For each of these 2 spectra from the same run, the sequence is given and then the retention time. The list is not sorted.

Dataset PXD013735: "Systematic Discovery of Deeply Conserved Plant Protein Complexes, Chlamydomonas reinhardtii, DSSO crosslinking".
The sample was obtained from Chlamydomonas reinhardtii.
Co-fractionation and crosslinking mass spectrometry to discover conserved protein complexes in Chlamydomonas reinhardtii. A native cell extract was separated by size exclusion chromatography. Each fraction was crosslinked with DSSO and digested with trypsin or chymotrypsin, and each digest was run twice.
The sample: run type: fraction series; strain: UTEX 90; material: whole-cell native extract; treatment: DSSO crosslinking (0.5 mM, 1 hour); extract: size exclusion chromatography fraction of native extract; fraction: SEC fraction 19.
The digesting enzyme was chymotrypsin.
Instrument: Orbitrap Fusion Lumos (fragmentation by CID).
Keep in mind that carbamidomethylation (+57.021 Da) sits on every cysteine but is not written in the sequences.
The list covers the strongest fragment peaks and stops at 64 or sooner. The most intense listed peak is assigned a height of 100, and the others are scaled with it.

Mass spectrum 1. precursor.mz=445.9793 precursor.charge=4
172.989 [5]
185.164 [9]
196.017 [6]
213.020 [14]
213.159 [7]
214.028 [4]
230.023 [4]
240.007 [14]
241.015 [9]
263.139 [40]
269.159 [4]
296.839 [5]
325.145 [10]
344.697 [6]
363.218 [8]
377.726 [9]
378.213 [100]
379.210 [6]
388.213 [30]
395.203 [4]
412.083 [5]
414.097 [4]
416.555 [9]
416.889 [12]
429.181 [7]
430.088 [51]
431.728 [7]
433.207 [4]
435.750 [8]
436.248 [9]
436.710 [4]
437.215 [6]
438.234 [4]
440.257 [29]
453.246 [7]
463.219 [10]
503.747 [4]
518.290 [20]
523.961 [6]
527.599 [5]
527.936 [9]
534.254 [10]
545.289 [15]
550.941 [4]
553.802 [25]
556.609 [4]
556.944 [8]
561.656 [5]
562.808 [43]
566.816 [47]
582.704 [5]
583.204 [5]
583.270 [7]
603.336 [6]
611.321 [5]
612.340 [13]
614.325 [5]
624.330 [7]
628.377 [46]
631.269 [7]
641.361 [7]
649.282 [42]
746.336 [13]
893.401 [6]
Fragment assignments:
- 269.159: y(2)
- 296.839: y(8)+++
- 344.697: y(6)++
- 378.213: y(10)+++
- 379.210: y(7)-H2O++
- 388.213: y(7)++
- 395.203: int LSGH
- 416.555: y(11)+++
- 416.889: y(11)+++ isotope
- 435.750: y(8)-H2O++
- 436.248: y(8)-H2O++ isotope
- 463.219: b(4)
- 518.290: y(9)++
- 527.599: y(14)+++
- 527.936: y(14)+++ isotope
- 534.254: b(5)
- 556.609: y(15)+++
- 556.944: y(15)+++ isotope
- 566.816: y(10)++
- 624.330: y(11)++
- 631.269: b(6)-H2O
- 649.282: b(6)
- 746.336: b(7)
- 893.401: b(8)
Candidates, best first:
1) ISDFADPFLSGHPKHL - 99%
Recorded at 59.7 min

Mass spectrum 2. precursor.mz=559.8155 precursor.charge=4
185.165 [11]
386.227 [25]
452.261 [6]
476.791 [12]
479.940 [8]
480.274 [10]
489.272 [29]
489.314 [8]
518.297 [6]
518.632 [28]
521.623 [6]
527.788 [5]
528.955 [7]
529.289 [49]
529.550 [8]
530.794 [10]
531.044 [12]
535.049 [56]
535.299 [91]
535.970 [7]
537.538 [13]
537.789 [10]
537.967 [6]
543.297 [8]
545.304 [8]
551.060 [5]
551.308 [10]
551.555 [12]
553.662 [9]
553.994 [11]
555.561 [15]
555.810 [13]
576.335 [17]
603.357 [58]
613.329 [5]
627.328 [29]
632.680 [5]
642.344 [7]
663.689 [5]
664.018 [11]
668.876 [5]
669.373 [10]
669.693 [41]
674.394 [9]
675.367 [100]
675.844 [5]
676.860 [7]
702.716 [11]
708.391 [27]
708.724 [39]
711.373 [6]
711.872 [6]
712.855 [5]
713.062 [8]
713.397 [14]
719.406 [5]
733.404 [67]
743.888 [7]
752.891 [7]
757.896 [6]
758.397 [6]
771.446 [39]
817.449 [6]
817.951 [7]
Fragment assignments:
- 185.165: a(2)
- 386.227: y(7)++
- 489.272: b(12)+++
- 489.314: y(4)
- 521.623: b(13)+++
- 543.297: y(9)++
- 545.304: b(14)+++
- 555.561: precursor-NH3++++
- 555.810: precursor-NH3++++ isotope
- 576.335: b(10)++
- 603.357: y(5)
- 632.680: y(16)+++
- 669.373: b(11)++
- 674.394: y(6)
- 675.367: y(17)+++
- 708.391: y(18)+++
- 708.724: y(18)+++ isotope
- 733.404: b(12)++
- 757.896: y(13)++
- 758.397: y(13)++ isotope
- 771.446: y(7)
- 817.449: b(14)++
- 817.951: b(14)++ isotope
Candidates, best first:
1) LVQRPKSARDWQPANKRSV - 99%
Recorded at 17.4 min